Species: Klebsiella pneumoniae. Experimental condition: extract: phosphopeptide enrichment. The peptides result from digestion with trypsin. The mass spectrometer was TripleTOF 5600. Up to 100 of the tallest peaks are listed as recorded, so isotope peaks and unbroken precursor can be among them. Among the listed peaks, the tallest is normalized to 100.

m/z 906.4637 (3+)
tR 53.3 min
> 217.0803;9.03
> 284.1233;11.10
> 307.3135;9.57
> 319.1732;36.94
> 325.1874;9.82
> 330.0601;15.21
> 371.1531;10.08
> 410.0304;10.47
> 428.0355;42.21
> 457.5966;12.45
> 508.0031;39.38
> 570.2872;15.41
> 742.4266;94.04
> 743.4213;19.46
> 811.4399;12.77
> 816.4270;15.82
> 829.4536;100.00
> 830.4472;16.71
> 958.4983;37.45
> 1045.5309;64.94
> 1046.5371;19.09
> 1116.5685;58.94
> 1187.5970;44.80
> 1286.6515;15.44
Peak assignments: 319.1732 y3 +SGR, 742.4266 y7, 829.4536 y8 +S, 958.4983 y9 +E, 1045.5309 y10 +S, 1116.5685 y11 +A, 1187.5970 y12 +A, 811.4399 y8-H2O, 217.0803 internal-ES, 284.1233 internal-PGE, 325.1874 internal-PVQ, 1046.5371 y10 M+1
Best candidate: GDQSLTLKPGESAFVAASESPVQVSGR (confidence 90%)
Mods: none | Theoretical neutral mass: 2716.3668 Da | Matched intensity: 69% | Bond coverage: 7 of 26 | Precursor neutral mass: 2716.369 Da | Residues the ladder does not order: G1-V15, P21-V24, S25-R27